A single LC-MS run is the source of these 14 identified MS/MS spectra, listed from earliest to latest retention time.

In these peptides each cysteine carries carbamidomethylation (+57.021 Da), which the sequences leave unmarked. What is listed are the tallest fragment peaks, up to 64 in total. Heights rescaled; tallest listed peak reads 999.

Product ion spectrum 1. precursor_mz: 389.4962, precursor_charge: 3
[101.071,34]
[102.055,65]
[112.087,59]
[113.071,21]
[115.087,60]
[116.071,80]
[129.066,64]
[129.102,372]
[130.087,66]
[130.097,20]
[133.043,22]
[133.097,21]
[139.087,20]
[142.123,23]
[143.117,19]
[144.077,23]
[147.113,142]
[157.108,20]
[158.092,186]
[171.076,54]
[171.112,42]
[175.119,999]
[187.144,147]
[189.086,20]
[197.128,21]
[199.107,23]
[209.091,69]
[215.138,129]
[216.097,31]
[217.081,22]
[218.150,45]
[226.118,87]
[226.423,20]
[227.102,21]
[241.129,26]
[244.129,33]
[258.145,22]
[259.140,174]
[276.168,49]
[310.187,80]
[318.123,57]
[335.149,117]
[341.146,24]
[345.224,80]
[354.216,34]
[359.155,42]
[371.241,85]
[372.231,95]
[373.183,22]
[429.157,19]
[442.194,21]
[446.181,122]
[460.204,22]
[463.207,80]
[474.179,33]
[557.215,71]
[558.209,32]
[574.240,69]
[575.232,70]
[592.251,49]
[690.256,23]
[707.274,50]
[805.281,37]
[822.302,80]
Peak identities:
- y1, 175.119
- y2, 335.149
- y3, 463.207
- y4, 592.251
- y5, 707.274
- y6, 822.302
- b2, 217.081
- b4, 460.204
- b5, 575.232
- y1-H2O, 157.108
- y1-NH3, 158.092
- y2-NH3, 318.123
- y3-NH3, 446.181
- y4-H2O, 574.240
- y5-NH3, 690.256
- y6-NH3, 805.281
- b4-H2O, 442.194
- b5-H2O, 557.215
- b5-NH3, 558.209
- a2, 189.086
- int. DK, 244.129
- int. DKD, 359.155
- int. DKDD, 474.179
- immonium Q, 101.071
- immonium E, 102.055
- immonium R-NH3, 112.087
- immonium C(cam), 133.043
Ranking:
#1 TDKDDEQCR (prob. 0.99)
Mods: only the fixed ones; Molecular formula: C43H71N15O21S; Calculated mass: 1165.4670 Da; Matched intensity: 51%; Protein match: Proteasomal ubiquitin receptor ADRM1 homolog (Rpn13, Q7K2G1)

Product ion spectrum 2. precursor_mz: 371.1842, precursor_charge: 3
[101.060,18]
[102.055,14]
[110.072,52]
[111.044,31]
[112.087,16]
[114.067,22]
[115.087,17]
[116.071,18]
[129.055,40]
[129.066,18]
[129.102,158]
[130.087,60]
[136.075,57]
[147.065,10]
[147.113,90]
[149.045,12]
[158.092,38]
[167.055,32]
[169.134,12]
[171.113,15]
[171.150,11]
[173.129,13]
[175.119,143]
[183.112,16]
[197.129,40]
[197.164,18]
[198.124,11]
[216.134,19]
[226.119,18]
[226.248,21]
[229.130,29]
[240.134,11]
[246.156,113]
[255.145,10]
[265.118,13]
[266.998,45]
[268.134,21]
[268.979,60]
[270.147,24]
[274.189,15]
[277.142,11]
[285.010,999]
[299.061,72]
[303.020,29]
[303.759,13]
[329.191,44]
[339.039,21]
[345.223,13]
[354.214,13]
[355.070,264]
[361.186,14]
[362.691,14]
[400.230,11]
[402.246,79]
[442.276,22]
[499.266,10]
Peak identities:
- y1, 175.119
- y2, 246.156
- y3, 345.223
- y4, 402.246
- b2, 216.134
- y1-NH3, 158.092
- y2-NH3, 229.130
- y5-H2O, 499.266
- b2-H2O, 198.124
- b3-H2O, 361.186
- immonium E, 102.055
- immonium R-NH3, 112.087
- immonium Y, 136.075
Ranking:
#1 SKYESDGVAR (prob. 0.99)
Mods: none; Molecular formula: C46H74N14O18; Calculated mass: 1110.5306 Da; Matched intensity: 18%

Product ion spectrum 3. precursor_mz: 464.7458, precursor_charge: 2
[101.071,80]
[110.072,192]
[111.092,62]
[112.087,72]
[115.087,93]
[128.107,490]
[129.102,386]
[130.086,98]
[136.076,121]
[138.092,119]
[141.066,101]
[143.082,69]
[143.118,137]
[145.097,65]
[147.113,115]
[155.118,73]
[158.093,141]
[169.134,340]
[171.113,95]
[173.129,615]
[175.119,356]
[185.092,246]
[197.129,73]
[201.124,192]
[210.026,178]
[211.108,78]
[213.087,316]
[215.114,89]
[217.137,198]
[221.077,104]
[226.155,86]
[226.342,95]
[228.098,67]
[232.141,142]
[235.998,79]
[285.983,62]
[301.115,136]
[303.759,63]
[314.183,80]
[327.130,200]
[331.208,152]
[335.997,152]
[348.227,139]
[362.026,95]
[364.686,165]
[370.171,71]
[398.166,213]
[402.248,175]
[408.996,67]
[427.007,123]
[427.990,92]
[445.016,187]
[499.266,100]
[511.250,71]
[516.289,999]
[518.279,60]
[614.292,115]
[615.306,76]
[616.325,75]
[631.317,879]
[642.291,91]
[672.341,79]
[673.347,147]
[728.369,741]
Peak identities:
- y1, 175.119
- y2, 232.141
- y3, 331.208
- y4, 402.248
- y5, 516.289
- y6, 631.317
- y7, 728.369
- y7++, 364.686
- b2, 201.124
- y1-NH3, 158.093
- y2-NH3, 215.114
- y3-NH3, 314.183
- y5-NH3, 499.266
- y6-NH3, 614.292
- a2, 173.129
- int. AV-CO, 143.118
- int. AV, 171.113
- int. PD-CO, 185.092
- int. PD, 213.087
- int. DNA, 301.115
- int. PDN, 327.130
- int. PDNA, 398.166
- immonium R-NH3, 112.087
Ranking:
#1 VTPDNAVGR (prob. 0.99)
Mods: none; Molecular formula: C38H65N13O14; Calculated mass: 927.4774 Da; Matched intensity: 56%; Protein match: Eukaryotic translation initiation factor 3 subunit F-1 (eIF3f1, Q9VN50)

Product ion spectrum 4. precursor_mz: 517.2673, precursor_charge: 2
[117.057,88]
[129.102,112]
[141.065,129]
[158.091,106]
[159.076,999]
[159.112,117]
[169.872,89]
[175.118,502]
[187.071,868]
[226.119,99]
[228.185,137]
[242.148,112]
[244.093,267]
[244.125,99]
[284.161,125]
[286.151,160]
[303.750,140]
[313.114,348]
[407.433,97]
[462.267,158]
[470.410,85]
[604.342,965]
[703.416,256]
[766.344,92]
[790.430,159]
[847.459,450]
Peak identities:
- y1, 175.118
- y5, 604.342
- y6, 703.416
- y7, 790.430
- y8, 847.459
- b2, 187.071
- b3, 244.093
- y1-NH3, 158.091
- y2-NH3, 286.151
- b4-H2O, 313.114
- a2, 159.076
- int. LQ, 242.148
Ranking:
#1 DAGSVSTLQR (prob. 0.99)
Mods: none; Molecular formula: C41H72N14O17; Calculated mass: 1032.5200 Da; Matched intensity: 77%

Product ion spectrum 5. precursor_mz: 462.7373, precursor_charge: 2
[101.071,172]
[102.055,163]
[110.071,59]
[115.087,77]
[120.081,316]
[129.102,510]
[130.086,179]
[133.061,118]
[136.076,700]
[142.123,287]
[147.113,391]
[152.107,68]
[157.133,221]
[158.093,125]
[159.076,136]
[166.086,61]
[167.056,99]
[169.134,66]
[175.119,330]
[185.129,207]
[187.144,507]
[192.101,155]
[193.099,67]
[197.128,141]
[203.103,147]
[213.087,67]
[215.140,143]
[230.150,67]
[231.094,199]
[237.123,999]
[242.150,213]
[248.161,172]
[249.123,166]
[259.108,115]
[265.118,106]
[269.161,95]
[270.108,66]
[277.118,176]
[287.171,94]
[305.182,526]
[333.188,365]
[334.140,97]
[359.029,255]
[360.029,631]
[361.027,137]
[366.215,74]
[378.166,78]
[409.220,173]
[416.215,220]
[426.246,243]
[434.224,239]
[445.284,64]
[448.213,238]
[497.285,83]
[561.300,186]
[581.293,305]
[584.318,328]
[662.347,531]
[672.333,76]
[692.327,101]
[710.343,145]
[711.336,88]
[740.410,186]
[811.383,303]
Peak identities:
- y1, 147.113
- y2, 248.161
- y3, 305.182
- y4, 434.224
- y5, 581.293
- y7, 811.383
- b2, 215.140
- y1-H2O, 129.102
- y1-NH3, 130.086
- y2-H2O, 230.150
- y3-H2O, 287.171
- y4-H2O, 416.215
- y6-H2O, 692.327
- b2-H2O, 197.128
- a2, 187.144
- int. FEG, 334.140
- int. TEF, 378.166
- immonium E, 102.055
- immonium F, 120.081
Ranking:
#1 ITEFEGTK (prob. 0.99)
Mods: none; Molecular formula: C41H65N9O15; Calculated mass: 923.4600 Da; Matched intensity: 33%; Protein match: Adipose-secreted signaling protein (Dmel\CG6983, Q9VSK4)

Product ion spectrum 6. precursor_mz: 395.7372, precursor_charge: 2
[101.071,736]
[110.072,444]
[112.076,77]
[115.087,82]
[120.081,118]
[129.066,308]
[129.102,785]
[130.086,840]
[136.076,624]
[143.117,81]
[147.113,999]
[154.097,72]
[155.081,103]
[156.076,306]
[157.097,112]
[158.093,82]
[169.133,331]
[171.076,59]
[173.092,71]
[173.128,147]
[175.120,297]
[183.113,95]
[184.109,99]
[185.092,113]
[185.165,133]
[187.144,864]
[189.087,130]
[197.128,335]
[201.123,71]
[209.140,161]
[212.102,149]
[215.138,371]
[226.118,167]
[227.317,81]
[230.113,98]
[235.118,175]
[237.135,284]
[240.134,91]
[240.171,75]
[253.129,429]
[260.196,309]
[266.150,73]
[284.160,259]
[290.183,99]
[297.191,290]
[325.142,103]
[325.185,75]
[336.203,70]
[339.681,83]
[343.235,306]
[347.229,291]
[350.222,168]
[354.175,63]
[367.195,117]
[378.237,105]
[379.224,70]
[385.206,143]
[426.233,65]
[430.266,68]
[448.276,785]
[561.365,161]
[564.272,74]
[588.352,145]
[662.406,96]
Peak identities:
- y1, 147.113
- y2, 260.196
- y3, 347.229
- y4, 448.276
- y5, 561.365
- y6, 662.406
- b2, 129.066
- b3, 230.113
- y1-H2O, 129.102
- y1-NH3, 130.086
- y4-H2O, 430.266
- b3-H2O, 212.102
- b4-H2O, 325.185
- b5-H2O, 426.233
- a2, 101.071
Ranking:
#1 GATITSIK (prob. 0.99)
Mods: none; Molecular formula: C34H63N9O12; Calculated mass: 789.4596 Da; Matched intensity: 39%

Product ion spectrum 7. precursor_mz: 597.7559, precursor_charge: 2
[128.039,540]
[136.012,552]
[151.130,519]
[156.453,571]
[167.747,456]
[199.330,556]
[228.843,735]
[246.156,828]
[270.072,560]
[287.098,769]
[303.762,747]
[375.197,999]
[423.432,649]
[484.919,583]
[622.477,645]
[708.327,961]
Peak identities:
- y2, 246.156
- y3, 375.197
- y6, 708.327
- b3, 287.098
- b3-NH3, 270.072
Ranking:
#1 GNDAEAFDEAR (prob. 0.90)
Mods: none; Molecular formula: C48H71N15O21; Calculated mass: 1193.4949 Da; Matched intensity: 39%; Protein match: Sodium/calcium exchanger Calx (Calx, Q9VDG5)

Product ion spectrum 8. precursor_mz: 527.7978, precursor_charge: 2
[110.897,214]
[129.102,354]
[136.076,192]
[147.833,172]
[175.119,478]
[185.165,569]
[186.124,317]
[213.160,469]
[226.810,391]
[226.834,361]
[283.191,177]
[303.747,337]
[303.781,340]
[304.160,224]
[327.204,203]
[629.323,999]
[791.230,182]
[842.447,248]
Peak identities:
- y1, 175.119
- y2, 304.160
- y5, 629.323
- y7, 842.447
- b2, 213.160
- b3, 327.204
- a2, 185.165
Ranking:
#1 VLNVPVEER (prob. 0.99)
Mods: none; Molecular formula: C46H79N13O15; Calculated mass: 1053.5819 Da; Matched intensity: 51%; Protein match: Lethal (3) 80Fj, isoform A (l(3)80Fj, Q7PLL6)

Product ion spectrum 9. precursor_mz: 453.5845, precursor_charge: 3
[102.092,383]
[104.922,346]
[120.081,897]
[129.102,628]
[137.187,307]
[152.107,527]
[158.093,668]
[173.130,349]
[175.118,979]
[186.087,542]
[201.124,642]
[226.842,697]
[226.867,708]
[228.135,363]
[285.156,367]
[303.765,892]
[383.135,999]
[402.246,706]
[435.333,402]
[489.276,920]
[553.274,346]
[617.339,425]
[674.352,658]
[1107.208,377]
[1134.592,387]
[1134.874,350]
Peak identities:
- y1, 175.118
- y4, 402.246
- y5, 489.276
- y7, 617.339
- y8, 674.352
- b2, 186.087
- b3, 285.156
- a2, 158.093
- int. GLG, 228.135
Ranking:
#1 NAVSLVTGGASGLGR (prob. 0.99)
Mods: none; Molecular formula: C56H99N19O20; Calculated mass: 1357.7314 Da; Matched intensity: 38%; Protein match: 3-hydroxyacyl-CoA dehydrogenase type-2 (scu, O18404)

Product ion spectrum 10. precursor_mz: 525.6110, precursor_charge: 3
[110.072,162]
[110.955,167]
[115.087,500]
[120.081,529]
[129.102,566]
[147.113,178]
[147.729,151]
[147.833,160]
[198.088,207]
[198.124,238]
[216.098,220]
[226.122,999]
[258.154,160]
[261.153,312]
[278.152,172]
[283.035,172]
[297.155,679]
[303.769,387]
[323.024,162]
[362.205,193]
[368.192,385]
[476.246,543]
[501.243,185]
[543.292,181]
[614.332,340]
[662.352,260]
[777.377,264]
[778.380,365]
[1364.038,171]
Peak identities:
- y1, 147.113
- y2, 261.153
- y3, 362.205
- y4, 476.246
- y6, 662.352
- y7, 777.377
- b5, 543.292
- b6, 614.332
- y1-H2O, 129.102
- int. PQA, 297.155
- int. PQAA, 368.192
- immonium F, 120.081
Ranking:
#1 FGIPQAAIDSVNTNK (prob. 0.99)
Mods: none; Molecular formula: C69H111N19O23; Calculated mass: 1573.8100 Da; Matched intensity: 49%; Protein match: Probable isocitrate dehydrogenase [NAD] subunit alpha, mitochondrial (Idh3a, Q9VWH4)

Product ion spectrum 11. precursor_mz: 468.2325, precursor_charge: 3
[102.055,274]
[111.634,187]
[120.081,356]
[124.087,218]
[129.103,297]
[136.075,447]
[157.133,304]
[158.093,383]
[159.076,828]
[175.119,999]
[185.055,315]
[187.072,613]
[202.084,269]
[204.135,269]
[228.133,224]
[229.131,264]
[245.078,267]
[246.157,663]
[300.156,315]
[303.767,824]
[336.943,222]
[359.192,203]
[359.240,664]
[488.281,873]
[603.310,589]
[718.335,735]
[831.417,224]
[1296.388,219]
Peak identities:
- y1, 175.119
- y2, 246.157
- y3, 359.240
- y4, 488.281
- y5, 603.310
- y6, 718.335
- y7, 831.417
- b2, 187.072
- b3, 300.156
- y1-NH3, 158.093
- y2-NH3, 229.131
- a2, 159.076
- int. NS, 202.084
- int. LN, 228.133
- int. DE, 245.078
- immonium E, 102.055
Ranking:
#1 DALNSALDDELAR (prob. 0.99)
Mods: none; Molecular formula: C57H95N17O24; Calculated mass: 1401.6736 Da; Matched intensity: 68%; Protein match: Pyruvate dehydrogenase E1 component subunit beta, mitochondrial (Pdhb, Q7K5K3)

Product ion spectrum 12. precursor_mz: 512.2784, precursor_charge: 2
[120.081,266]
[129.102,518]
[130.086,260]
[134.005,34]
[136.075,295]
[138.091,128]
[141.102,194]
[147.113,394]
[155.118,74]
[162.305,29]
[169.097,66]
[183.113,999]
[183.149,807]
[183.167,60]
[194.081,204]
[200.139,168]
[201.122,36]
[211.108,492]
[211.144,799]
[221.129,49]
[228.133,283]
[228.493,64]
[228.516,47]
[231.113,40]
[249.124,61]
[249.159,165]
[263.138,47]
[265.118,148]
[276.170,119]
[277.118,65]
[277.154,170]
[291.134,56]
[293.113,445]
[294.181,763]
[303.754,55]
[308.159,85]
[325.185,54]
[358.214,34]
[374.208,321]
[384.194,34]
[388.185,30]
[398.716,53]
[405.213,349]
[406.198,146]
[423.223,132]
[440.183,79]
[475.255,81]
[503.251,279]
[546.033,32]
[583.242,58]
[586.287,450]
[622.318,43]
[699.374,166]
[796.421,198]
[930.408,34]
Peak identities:
- y1, 147.113
- y2, 294.181
- y3, 423.223
- y4, 586.287
- y5, 699.374
- y6, 796.421
- y6++, 398.716
- b2, 228.133
- b3, 325.185
- y1-H2O, 129.102
- y1-NH3, 130.086
- y2-H2O, 276.170
- y2-NH3, 277.154
- y3-H2O, 405.213
- y3-NH3, 406.198
- b2-NH3, 211.108
- b3-NH3, 308.159
- a2, 200.139
- int. PL-CO, 183.149
- int. PL, 211.144
- int. EF-CO, 249.124
- int. YE-CO, 265.118
- int. EF, 277.118
- int. YE, 293.113
- int. PLY, 374.208
- int. YEF, 440.183
- int. PLYE, 503.251
- immonium F, 120.081
- immonium Y, 136.075
Ranking:
#1 LNPLYEFK (prob. 0.99)
Mods: none; Molecular formula: C50H74N10O13; Calculated mass: 1022.5437 Da; Matched intensity: 76%

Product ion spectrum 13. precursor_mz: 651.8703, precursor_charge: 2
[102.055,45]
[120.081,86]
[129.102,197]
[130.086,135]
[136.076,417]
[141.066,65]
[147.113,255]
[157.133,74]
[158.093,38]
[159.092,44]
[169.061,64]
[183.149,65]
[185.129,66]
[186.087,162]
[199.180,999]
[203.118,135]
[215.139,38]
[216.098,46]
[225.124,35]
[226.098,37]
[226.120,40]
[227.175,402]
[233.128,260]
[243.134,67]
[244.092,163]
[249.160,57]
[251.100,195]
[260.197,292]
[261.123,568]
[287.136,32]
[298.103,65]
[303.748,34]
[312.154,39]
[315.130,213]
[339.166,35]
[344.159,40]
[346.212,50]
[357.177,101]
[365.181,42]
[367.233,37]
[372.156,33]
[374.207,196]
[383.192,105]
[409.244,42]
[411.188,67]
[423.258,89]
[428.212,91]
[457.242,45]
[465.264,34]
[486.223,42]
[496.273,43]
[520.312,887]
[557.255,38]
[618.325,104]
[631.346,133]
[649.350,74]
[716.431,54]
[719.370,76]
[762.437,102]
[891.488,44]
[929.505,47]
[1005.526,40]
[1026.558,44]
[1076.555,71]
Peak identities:
- y1, 147.113
- y2, 260.197
- y3, 423.258
- y4, 520.312
- y5, 649.350
- y6, 762.437
- y7, 891.488
- y8, 1005.526
- y9, 1076.555
- b2, 227.175
- y1-H2O, 129.102
- y1-NH3, 130.086
- y5-H2O, 631.346
- a2, 199.180
- int. LA-CO, 157.133
- int. AN-CO, 158.093
- int. LA, 185.129
- int. AN, 186.087
- int. EL-CO, 215.139
- int. NE-CO, 216.098
- int. EL-H2O, 225.124
- int. PY-CO, 233.128
- int. EL, 243.134
- int. NE, 244.092
- int. PY, 261.123
- int. ANE, 315.130
- int. NEL-H2O, 339.166
- int. NEL, 357.177
- int. PYI, 374.207
- int. LANE, 428.212
- immonium E, 102.055
- immonium Y, 136.076
Ranking:
#1 LLANELEPYIK (prob. 0.99)
Mods: none; Molecular formula: C61H99N13O18; Calculated mass: 1301.7231 Da; Matched intensity: 77%
Probably mixed in: FMPPITPSTWK/2 at m/z 652.84, with y5 618.325, y6 719.370, y8 929.505, y9 1026.558

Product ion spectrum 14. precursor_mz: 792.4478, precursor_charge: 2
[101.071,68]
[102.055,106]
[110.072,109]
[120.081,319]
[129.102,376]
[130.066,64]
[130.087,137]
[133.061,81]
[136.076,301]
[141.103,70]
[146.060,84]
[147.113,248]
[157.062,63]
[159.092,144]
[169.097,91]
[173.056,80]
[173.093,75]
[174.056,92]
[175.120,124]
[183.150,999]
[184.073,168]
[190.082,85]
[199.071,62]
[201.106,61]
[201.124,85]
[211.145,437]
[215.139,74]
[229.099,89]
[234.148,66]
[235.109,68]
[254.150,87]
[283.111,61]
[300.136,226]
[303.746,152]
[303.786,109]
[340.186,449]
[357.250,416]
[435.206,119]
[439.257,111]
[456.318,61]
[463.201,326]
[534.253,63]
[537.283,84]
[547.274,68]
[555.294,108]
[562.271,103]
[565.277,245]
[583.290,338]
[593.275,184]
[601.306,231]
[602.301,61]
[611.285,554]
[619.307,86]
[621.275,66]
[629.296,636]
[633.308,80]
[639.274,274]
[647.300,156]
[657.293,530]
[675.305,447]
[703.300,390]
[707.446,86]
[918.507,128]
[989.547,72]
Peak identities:
- y1, 147.113
- y3, 357.250
- y4, 456.318
- y8, 918.507
- y9, 989.547
- b3, 254.150
- y1-NH3, 130.087
- a2, 129.102
- immonium E, 102.055
- immonium Y, 136.076
Ranking:
#1 GVPIEVAPMAYVPIK (prob. 0.90)
Mods: none; Molecular formula: C75H122N16O19S; Calculated mass: 1582.8793 Da; Matched intensity: 16%

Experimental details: Derived from Drosophila melanogaster. The sample: extract: affinity pull-down. The digest was prepared with trypsin. Spectra were acquired by HCD fragmentation; the instrument was Q Exactive.